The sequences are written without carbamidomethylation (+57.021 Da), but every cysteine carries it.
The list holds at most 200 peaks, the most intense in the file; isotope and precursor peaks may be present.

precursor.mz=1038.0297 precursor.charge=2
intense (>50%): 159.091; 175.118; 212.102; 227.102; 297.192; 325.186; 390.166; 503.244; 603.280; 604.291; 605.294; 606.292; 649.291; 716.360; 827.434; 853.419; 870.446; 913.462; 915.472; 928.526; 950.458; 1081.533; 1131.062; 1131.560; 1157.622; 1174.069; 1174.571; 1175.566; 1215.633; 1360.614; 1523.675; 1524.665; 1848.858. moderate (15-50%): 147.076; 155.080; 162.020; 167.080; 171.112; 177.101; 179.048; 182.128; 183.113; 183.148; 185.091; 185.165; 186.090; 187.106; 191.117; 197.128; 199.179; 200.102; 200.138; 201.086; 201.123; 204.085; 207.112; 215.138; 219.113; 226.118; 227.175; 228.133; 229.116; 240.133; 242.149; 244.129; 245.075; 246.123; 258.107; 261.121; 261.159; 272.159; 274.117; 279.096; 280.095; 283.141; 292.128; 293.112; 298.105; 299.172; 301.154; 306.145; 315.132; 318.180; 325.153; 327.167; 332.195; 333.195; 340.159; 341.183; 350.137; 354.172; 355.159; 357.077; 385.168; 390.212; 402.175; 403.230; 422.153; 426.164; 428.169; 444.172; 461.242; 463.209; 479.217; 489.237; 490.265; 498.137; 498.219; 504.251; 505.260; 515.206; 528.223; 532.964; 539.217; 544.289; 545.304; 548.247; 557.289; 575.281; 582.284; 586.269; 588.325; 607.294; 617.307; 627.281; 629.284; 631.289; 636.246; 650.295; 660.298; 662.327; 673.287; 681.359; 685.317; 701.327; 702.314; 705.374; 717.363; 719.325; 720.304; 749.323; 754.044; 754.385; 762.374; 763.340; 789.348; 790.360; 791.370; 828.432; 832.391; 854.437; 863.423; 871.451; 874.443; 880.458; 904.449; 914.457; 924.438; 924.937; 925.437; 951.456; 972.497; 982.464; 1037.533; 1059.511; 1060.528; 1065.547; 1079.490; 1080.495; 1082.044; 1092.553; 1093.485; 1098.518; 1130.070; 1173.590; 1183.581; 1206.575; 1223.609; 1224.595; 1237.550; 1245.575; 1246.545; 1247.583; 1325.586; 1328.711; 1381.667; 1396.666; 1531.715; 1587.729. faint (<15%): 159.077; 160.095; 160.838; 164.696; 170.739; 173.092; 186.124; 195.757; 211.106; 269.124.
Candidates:
1) AFLASPEYVNLPINGNGK[+43.0058]Q [40%]
Neutral mass: 2074.045 Da
Fragment assignments:
y1 147.076
a2 191.117
b2 219.113
y2-NH3 301.154
y2 318.180
b3 332.195
b3 isotope 333.195
b4 403.230
y4 489.237
b5 490.265
y6 660.298
b7 716.360
b7 isotope 717.363
y8-NH3 853.419
y16-H2O 2+ 863.423
y8 870.446
y8 isotope 871.451
b10 1092.553

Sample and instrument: The sample was sourced from Homo sapiens. Conditions of this sample: material: saliva. Digestion protease: trypsin. Fragmentation by HCD; spectra measured on Q Exactive.